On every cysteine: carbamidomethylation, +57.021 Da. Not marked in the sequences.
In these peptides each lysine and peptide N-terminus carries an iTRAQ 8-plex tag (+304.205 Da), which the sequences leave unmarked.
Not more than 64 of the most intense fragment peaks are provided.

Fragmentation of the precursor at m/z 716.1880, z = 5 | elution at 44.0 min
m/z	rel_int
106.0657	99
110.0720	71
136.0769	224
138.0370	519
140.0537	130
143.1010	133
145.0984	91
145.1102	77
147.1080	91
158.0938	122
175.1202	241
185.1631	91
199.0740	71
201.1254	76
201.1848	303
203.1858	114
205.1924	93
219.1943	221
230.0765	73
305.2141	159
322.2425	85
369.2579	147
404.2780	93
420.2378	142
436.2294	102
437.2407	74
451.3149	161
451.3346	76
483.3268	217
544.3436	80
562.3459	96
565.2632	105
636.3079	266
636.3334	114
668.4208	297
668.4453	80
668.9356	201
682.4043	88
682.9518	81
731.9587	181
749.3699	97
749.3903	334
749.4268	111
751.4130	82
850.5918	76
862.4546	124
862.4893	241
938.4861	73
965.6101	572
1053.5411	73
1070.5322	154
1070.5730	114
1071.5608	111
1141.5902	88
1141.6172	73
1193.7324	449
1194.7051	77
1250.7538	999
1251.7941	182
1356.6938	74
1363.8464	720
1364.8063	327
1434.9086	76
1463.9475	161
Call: KLDLDGLVVIGGDDSNTNACLLAEYFR
Estimated confidence: moderate
Observed mass: 3575.904 Da
Assignments:
ion	m/z
y1	175.1202
b1++	369.2579
b2	850.5918
b3	965.6101
b5	1193.7324
b6	1250.7538
b7	1363.8464
b8++	731.9587
y1-NH3	158.0938
int. GGD	230.0765
imm. Y	136.0769
cleaved tag	305.2141

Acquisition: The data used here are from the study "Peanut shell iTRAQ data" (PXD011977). Species sampled: Arachis hypogaea. Conditions of this sample: run type: fraction series; material: shell; extract: high-pH reversed-phase peptide fraction; itraq channels: mixed treatment conditions. Proteins were cut into peptides with trypsin. MS instrument: TripleTOF 5600.